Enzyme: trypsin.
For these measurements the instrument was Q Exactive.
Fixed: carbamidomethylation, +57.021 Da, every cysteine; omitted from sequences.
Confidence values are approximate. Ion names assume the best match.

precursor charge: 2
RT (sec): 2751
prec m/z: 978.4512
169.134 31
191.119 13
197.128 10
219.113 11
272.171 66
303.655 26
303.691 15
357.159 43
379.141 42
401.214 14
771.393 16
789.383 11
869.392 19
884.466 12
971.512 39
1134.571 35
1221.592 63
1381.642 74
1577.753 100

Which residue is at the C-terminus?
Arginine, i.e. R.

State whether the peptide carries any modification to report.
No reportable modification.

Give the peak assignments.
272.17 y2
401.21 y3
771.39 y6
971.51 y8
1134.57 y9
1221.59 y10
1381.64 y11
1577.75 y13
789.38 y13++
869.39 y14++
219.11 b2
379.14 b3
191.12 a2
169.13 PV-CO internal
197.13 PV internal
357.16 CPV internal

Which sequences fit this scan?
FACPVCSYSLQELEPR
How sure: high, 99%

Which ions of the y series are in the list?
y2, y3, y6, y8, y9, y10, y11, y13 and y14.

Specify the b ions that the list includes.
b2 and b3.

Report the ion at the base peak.
m/z 1577.753 is y13: the last 13 residues (PVCSYSLQELEPR), charge 1+.

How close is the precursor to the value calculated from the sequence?
Theory gives m/z 978.4531; the error is then -2.0 ppm.